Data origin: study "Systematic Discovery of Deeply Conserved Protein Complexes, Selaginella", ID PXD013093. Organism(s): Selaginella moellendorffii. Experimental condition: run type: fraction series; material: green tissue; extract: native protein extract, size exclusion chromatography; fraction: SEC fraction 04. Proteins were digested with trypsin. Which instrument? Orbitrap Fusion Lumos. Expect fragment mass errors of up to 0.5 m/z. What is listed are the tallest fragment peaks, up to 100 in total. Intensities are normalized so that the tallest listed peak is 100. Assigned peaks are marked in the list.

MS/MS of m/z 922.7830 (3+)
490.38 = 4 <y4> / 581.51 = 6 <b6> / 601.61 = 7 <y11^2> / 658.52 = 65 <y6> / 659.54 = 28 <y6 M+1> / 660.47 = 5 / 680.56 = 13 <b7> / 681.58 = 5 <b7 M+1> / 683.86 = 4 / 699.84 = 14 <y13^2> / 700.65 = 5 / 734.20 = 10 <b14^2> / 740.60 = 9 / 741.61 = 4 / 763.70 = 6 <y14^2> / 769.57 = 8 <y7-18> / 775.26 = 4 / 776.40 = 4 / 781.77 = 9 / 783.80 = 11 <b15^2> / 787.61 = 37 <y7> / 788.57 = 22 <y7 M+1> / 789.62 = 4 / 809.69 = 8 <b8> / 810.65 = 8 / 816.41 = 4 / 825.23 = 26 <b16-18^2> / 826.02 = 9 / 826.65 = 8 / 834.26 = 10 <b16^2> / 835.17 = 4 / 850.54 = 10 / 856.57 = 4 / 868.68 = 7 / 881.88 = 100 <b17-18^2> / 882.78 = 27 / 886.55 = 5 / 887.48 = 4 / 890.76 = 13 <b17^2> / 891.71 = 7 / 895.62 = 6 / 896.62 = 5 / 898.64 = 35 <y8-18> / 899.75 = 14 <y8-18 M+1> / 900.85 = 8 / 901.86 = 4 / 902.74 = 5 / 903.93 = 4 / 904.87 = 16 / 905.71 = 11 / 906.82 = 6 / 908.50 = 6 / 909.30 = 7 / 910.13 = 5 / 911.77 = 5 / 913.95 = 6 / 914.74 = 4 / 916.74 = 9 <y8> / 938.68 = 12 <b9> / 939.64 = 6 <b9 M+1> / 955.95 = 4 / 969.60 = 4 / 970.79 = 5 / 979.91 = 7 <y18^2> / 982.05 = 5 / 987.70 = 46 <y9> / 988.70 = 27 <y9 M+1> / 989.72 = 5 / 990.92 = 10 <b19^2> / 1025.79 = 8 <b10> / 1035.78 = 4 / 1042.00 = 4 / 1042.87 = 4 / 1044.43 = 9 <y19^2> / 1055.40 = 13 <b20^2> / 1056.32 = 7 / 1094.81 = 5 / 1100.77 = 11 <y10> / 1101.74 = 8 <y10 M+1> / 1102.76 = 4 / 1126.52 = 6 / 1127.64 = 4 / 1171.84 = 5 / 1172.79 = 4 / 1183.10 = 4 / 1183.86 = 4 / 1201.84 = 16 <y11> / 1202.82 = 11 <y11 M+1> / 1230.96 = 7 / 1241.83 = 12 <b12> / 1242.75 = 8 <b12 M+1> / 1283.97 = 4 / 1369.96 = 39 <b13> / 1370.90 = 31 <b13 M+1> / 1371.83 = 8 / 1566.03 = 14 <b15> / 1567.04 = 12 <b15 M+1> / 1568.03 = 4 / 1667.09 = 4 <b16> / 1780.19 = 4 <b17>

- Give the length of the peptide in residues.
  Peptide length = 26 residues.

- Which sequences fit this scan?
  1) AEPPSVVEESTDQPVTLAEEPASIDR, almost certain

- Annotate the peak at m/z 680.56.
  m/z 680.56 is labelled b7, which refers to the first 7 residues (AEPPSVV), charge 1+.